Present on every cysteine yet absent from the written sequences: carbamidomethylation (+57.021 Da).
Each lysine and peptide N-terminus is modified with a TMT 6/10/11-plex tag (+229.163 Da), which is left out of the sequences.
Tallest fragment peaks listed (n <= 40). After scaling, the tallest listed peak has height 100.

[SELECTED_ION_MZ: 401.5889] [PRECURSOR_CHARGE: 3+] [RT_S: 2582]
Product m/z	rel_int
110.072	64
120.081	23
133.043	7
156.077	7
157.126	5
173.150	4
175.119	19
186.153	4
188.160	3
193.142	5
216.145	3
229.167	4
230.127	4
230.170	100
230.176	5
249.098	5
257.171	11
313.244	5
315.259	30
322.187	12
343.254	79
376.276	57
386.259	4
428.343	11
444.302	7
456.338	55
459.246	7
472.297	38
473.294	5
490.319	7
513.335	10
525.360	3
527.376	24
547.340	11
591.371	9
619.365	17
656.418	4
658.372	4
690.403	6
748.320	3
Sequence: LIAEGNK (0.99)
Mods: only the fixed ones
Calculated monoisotopic mass: 1201.7436 Da
Error: +1.0 ppm
Matched intensity: 57%
Bond coverage: 6 of 6
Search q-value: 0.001
Protein: Phosphopentomutase (PGM2, Q96G03)
Location: 38-44
Protein's organism: Homo sapiens
Neutral mass: 1201.745 Da
Assigned peaks: 376.276 -> y1 | 490.319 -> y2 | 547.340 -> y3 | 343.254 -> b1 | 456.338 -> b2 | 527.376 -> b3 | 656.418 -> b4 | 473.294 -> y2-NH3 | 658.372 -> y4-H2O | 315.259 -> a1 | 428.343 -> a2 | 230.170 -> intact tag

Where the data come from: The sample derives from Homo sapiens. Conditions of this sample: run type: fraction series; material: cells; fraction: 5. Proteins were cut into peptides with trypsin. Setup: Q Exactive HF, HCD.